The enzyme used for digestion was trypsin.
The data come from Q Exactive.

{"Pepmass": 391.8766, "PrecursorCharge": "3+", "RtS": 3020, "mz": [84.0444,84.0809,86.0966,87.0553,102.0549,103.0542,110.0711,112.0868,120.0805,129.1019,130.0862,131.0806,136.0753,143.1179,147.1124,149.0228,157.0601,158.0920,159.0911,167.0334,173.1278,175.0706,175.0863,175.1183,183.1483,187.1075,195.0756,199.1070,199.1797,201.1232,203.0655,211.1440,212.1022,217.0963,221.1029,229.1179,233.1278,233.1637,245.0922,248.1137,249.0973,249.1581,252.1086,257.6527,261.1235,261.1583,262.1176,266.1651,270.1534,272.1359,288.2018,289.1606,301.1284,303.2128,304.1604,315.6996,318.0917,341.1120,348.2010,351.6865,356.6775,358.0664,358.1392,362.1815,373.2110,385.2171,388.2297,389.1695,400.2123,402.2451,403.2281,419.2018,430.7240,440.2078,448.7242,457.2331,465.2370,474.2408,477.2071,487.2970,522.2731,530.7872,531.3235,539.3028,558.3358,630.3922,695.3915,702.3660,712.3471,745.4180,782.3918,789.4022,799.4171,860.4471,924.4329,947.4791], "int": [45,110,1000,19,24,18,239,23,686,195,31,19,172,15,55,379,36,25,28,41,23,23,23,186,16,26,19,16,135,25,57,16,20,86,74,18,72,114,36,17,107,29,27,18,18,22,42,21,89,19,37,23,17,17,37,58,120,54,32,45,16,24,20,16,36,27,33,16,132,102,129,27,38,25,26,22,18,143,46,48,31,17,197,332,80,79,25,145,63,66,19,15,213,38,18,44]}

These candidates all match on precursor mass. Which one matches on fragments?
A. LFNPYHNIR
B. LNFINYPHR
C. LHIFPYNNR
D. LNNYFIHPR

A
The b and y ion matches total 11 for A, 3 for B, 2 for C and 1 for D.

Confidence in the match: 99%
Fragment assignments:
* 175.1183 = y1
* 288.2018 = y2
* 402.2451 = y3
* 539.3028 = y4
* 270.1534 = y4++
* 702.3660 = y5
* 351.6865 = y5++
* 799.4171 = y6
* 400.2123 = y6++
* 457.2331 = y7++
* 261.1583 = b2
* 158.0920 = y1-NH3
* 385.2171 = y3-NH3
* 522.2731 = y4-NH3
* 782.3918 = y6-NH3
* 448.7242 = y7-NH3++
* 233.1637 = a2
* 212.1022 = NP internal
* 233.1278 = PY-CO internal
* 252.1086 = HN internal
* 261.1235 = PY internal
* 262.1176 = FN internal
* 301.1284 = YH internal
* 86.0966 = immonium L/I
* 87.0553 = immonium N
* 110.0711 = immonium H
* 112.0868 = immonium R-NH3
* 120.0805 = immonium F
* 136.0753 = immonium Y
Likely interfering peptide: LISDDVKVER (3+), giving y2 304.1604, y3 403.2281, y4 531.3235, y5 630.3922, y6 745.4180, y7 860.4471, y8 947.4791